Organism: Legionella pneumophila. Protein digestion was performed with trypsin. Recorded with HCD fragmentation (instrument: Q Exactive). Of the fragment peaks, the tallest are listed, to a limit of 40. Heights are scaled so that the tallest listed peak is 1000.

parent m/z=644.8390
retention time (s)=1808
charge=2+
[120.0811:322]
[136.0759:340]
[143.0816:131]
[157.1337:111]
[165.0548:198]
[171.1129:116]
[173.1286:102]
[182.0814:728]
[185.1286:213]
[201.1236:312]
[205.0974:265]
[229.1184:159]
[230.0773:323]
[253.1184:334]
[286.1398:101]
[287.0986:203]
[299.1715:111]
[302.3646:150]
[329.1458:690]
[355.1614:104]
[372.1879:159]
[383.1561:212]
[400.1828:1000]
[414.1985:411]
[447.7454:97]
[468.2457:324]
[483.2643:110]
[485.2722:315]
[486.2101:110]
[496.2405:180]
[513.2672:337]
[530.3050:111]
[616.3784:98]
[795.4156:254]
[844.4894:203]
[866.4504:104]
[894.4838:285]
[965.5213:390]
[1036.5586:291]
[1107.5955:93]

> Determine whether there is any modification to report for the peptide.
No, nothing to report.

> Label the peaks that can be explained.
182.08 y1 +Y | 253.12 y2 +A | 486.21 b4 | 795.42 b7 +PVL | 894.48 b8 +V | 447.75 b8++ | 965.52 b9 +A | 483.26 b9++ | 1036.56 b10 +A | 1107.60 b11 +A | 120.08 immonium F | 136.08 immonium Y

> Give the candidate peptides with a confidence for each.
- FSNHPVLVAAAY: 99%

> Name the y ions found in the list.
y1 and y2.

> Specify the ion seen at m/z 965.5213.
The peak at m/z 965.5213 comes from b9, that is, the first 9 residues (FSNHPVLVA), charge 1+.

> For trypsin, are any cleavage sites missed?
Missed sites: 0.